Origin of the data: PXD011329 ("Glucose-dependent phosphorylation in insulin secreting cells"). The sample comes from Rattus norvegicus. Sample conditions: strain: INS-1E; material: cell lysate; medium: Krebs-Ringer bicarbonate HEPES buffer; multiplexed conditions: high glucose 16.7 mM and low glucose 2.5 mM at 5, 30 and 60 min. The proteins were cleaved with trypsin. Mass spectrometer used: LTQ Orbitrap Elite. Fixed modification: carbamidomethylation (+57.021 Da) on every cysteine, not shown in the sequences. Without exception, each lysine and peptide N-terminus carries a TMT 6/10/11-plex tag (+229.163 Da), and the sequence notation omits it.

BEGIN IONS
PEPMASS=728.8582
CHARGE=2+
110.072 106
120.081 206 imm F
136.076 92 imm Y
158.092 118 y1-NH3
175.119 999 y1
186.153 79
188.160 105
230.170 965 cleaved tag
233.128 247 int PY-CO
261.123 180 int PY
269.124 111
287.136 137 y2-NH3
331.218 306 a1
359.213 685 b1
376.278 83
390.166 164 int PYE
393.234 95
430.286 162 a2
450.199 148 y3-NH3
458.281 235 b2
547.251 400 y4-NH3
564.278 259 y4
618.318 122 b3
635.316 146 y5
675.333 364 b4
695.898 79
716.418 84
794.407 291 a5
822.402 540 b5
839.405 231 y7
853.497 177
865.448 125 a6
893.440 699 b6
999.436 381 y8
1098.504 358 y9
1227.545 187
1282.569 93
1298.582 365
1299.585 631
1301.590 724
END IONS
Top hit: EVCGFAPYER - 0.99
Theoretical neutral mass: 1455.7019 Da | Precursor mass error: -0.1 ppm | Matched intensity: 75% | Order not fixed by the main ion series: P7-E9